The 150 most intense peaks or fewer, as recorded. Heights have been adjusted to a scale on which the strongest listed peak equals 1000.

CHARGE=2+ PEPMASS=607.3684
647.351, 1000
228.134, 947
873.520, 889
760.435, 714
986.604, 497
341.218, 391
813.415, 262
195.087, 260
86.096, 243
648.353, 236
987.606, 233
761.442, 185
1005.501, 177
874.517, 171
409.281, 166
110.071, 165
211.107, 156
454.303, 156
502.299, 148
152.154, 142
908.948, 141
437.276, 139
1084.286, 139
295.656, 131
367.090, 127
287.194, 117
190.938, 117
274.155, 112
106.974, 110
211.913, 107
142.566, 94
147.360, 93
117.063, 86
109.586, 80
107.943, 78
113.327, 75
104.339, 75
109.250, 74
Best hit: INIIIPFIDR 90%
Calculated mass: 1212.7230 Da
Cleavages seen: 4 of 9
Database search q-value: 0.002
Observed mass: 1212.722 Da
Termini: one end was not made by the enzyme
Labelled peaks: 647.351 -> y5 | 760.435 -> y6 | 873.520 -> y7 | 986.604 -> y8 | 228.134 -> b2 | 341.218 -> b3 | 454.303 -> b4 | 211.107 -> b2-NH3 | 437.276 -> b4-NH3 | 86.096 -> imm. L/I | 648.353 -> y5 13C | 761.442 -> y6 13C | 874.517 -> y7 13C | 987.606 -> y8 13C

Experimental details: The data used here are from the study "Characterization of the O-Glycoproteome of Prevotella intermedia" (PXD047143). The sample was taken from Prevotella intermedia ATCC 25611 = DSM 20706. Cells lysed and fractionated; SDS-PAGE into 12 gel segments, in-gel trypsin digestion; Dionex UHPLC with Orbitrap Fusion Lumos, FAIMS, HCD/CID/ETD/EThcD. Protein cleavage by trypsin. The mass spectrometer was Orbitrap Fusion Lumos.